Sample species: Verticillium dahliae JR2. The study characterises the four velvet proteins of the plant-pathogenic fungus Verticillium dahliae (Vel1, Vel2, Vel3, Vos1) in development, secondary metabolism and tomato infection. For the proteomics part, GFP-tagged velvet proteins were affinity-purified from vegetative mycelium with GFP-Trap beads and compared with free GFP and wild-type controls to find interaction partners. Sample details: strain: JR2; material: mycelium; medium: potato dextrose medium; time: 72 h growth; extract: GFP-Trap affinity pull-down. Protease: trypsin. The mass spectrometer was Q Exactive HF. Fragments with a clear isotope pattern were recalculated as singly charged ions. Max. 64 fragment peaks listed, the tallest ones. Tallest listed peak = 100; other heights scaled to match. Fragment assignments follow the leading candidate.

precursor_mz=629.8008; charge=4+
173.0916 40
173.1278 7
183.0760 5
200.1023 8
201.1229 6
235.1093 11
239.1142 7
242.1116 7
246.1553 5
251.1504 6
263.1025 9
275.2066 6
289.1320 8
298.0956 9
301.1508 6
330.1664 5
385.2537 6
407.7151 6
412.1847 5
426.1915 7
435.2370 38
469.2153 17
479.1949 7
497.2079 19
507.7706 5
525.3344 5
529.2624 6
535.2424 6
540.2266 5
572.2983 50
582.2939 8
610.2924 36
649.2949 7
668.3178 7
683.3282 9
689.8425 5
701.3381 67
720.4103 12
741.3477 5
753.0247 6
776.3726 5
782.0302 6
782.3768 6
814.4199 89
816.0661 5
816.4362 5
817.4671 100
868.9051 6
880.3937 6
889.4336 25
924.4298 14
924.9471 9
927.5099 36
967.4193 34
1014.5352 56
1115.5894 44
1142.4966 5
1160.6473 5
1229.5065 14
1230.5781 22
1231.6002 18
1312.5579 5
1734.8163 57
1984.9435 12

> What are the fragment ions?
173.0916 [b2] | 173.1278 [int(SL-28)] | 201.1229 [int(SL)] | 235.1093 [int(DF-28)] | 239.1142 [int(TH)] | 242.1116 [b3-18] | 251.1504 [int(HL)] | 263.1025 [int(DF)] | 275.2066 [y2] | 289.1320 [int(C(cam)K)] | 298.0956 [int(HC(cam))] | 407.7151 [y6^2+] | 426.1915 [int(HC(cam)K)] | 435.2370 [y3] | 507.7706 [y8^2+] | 572.2983 [y4] | 683.3282 [y5-18] | 701.3381 [y5] | 753.0247 [y20^3+] | 782.0302 [y21^3+] | 782.3768 [b8] | 814.4199 [y6] | 927.5099 [y7] | 1014.5352 [y8] | 1115.5894 [y9] | 1734.8163 [y15] | 1984.9435 [y17]

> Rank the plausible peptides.
ATSGNTHLGGQDFDTSLLEHC(cam)KK
Confidence: near certain

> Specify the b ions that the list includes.
b2 and b8.

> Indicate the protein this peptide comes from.
non-chaperonin molecular chaperone ATPase (VDGE_30176, A0A444RR53), residues 225 to 247; number of other genes with the same peptide: 1.

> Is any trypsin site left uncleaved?
1 in total, after K22.

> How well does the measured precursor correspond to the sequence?
Calculated m/z 629.8013 implies an error of -0.8 ppm.